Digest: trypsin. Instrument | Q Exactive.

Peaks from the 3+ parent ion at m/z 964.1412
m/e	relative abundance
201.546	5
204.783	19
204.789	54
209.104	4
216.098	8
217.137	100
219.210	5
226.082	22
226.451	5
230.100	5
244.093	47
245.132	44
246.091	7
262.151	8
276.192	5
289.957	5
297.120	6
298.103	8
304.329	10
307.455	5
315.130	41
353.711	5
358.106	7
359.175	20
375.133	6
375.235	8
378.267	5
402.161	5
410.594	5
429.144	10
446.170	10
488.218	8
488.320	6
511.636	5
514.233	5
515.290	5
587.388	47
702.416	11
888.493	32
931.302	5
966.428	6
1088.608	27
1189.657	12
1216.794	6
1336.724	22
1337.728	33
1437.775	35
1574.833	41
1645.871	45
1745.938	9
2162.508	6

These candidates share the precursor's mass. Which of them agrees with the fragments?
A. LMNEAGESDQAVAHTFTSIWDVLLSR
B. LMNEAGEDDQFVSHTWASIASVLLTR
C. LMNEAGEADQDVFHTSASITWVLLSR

LMNEAGESDQAVAHTFTSIWDVLLSR, option A.

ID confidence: secure, 99%
Matched peaks:
209.104  AH internal
216.098  NE-CO internal
217.137  a2
226.082  NE-H2O internal
244.093  NE internal
245.132  b2
246.091  MN internal
262.151  y2
297.120  NEA-H2O internal
315.130  NEA internal
359.175  b3
375.133  MNE internal
375.235  y3
402.161  SDQA internal
446.170  MNEA internal
488.218  b4
488.320  y4
587.388  y5
702.416  y6
888.493  y7
1088.608  y9
1189.657  y10
1336.724  y11
1337.728  y11 13C
1437.775  y12
1574.833  y13
1645.871  y14